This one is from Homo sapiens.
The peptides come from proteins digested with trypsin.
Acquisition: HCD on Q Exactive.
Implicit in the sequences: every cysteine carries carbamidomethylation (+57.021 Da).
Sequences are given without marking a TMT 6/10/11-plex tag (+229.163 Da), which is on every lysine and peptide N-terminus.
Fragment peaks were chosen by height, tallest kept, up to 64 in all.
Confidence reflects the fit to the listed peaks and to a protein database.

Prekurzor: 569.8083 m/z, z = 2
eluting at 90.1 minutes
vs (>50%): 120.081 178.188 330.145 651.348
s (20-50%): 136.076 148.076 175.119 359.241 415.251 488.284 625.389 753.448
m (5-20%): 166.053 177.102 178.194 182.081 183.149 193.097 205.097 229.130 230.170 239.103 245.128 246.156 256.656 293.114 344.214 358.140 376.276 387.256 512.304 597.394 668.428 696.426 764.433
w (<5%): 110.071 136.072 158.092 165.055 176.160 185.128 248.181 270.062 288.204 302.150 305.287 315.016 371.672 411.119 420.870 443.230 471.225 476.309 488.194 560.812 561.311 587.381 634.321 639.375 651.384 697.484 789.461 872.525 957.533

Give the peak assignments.
F immonium at 120.081; Y immonium at 136.076; b6 at 753.448; b2 at 415.251; b4 at 625.389; b5 at 696.426; y1 at 182.081; tag ion at 230.170; y2 at 239.103; b1 at 344.214; b3 at 512.304; a4 at 597.394; a2 at 387.256; a5 at 668.428; b8 at 957.533

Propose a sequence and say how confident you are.
- NAPLAGFGY - 0.99

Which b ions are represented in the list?
b1, b2, b3, b4, b5, b6 and b8.